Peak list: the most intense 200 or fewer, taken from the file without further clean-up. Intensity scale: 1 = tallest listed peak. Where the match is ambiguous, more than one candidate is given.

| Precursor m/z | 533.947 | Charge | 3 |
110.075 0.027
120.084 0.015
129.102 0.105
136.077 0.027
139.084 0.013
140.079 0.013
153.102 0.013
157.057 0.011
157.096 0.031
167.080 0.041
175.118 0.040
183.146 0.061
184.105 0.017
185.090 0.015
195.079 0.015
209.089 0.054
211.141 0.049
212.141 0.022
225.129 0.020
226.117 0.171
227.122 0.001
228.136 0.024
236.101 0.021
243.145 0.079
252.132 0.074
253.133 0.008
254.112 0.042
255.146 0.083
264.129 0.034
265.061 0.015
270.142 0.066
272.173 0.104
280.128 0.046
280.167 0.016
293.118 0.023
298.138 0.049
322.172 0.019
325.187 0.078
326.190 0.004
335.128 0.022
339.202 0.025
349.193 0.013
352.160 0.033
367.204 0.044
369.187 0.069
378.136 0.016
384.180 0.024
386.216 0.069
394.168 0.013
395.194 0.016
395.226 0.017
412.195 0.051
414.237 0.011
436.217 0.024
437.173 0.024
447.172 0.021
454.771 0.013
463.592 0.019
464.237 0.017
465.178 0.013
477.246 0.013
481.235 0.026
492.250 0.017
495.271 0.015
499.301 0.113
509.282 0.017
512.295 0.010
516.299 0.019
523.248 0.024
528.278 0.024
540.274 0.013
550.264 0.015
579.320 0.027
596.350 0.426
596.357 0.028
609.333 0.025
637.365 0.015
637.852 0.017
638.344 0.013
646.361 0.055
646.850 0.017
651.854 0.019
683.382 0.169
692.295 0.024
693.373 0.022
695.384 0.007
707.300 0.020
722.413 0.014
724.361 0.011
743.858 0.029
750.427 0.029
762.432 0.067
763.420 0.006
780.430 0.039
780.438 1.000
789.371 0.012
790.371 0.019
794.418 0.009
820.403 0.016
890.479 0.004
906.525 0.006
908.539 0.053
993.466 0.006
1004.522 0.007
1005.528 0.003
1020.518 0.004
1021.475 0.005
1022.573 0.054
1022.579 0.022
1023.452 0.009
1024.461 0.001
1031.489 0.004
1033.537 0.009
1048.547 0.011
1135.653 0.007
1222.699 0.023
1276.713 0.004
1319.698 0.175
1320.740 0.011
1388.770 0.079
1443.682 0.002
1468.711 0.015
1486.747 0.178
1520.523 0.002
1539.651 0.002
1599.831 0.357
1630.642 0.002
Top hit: IPS[+79.9663]SINKPSPINPR
Match confidence: high, 85%
Other possibilities: IPSS[+79.9663]INKPSPINPR - very low, 10%
Positional isomers that this scan does not fully resolve.
Mods: phosphorylation on S3
Monoisotopic mass: 1598.8182 Da
Cleavages seen: 13 of 13
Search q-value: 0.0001
Assignments (best match): y1 +R = 175.118, y2 +P = 272.173, y3 +N = 386.216, y4 +I = 499.301, y5 +P = 596.350, y6 +S = 683.382, y7 +P = 780.438, y8 +K = 908.539, y8++ = 454.771, y9 +N = 1022.573, y10 +I = 1135.653, y11 +S = 1222.699, y13 +PS[+79.9663] = 1486.747, b2 +IP = 211.141, b3 +S[+79.9663] = 378.136, b4 +S = 465.178, b6 +IN = 692.295, b7 +K = 820.403, y2-NH3 = 255.146, y3-NH3 = 369.187, y5-NH3 = 579.320, y7-H2O = 762.432, y7-NH3 = 763.420, y12-H3PO4++ = 646.361, y13-H3PO4 = 1388.770, y13-H2O = 1468.711, b3-H3PO4 = 280.167, b4-H3PO4 = 367.204, b4-H2O = 447.172, b7-H3PO4 = 722.413, a2 = 183.146, precursor-NH3+++ = 528.278, precursor = 1599.831, internal IN = 228.136, internal NK = 243.145, internal PS[+79.9663] = 265.061, internal PIN = 325.187, internal PIN M+1 = 326.190

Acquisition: The proteins underwent trypsin digestion. Recorded on TripleTOF 5600.